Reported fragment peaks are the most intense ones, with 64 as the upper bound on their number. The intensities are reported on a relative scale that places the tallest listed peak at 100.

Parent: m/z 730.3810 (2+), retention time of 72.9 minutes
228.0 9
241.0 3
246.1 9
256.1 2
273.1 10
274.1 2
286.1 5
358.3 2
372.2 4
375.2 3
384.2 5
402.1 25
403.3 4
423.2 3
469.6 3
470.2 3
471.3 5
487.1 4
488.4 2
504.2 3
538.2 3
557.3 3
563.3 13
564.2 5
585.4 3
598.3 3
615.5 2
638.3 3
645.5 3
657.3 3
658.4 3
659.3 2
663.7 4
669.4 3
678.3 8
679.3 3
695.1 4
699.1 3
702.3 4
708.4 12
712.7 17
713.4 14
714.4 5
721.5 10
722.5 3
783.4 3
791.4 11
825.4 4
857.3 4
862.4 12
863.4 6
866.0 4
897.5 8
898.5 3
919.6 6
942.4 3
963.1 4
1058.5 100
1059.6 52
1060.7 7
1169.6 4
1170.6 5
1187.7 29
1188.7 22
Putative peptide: [Carbamidomethyl]-SKEPVALDTWTR [leaning]; or SK[Carbamidomethyl]EPVALDTWTR [doubtful]
The peaks do not settle the modification site.
Peak assignments, assuming the first: {"256.1": "b2-NH3", "273.1": "b2", "384.2": "b3-H2O", "402.1": "b3", "403.3": "b3 iso1", "471.3": "a4", "563.3": "y4", "564.2": "y4 iso1", "598.3": "b5", "658.4": "y11++", "669.4": "b6", "678.3": "y5", "679.3": "y5 iso1", "721.5": "precursor-H2O++", "791.4": "y6", "862.4": "y7", "863.4": "y7 iso1", "897.5": "b8", "898.5": "b8 iso1", "1058.5": "y9", "1059.6": "y9 iso1", "1169.6": "y10-H2O", "1170.6": "y10-NH3", "1187.7": "y10", "1188.7": "y10 iso1"}

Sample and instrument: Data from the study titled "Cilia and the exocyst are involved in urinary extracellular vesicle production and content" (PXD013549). The sample is from Canis lupus familiaris. The protease here was trypsin. Instrument used: LTQ Orbitrap Elite. Expect fragment mass errors of up to 0.5 m/z.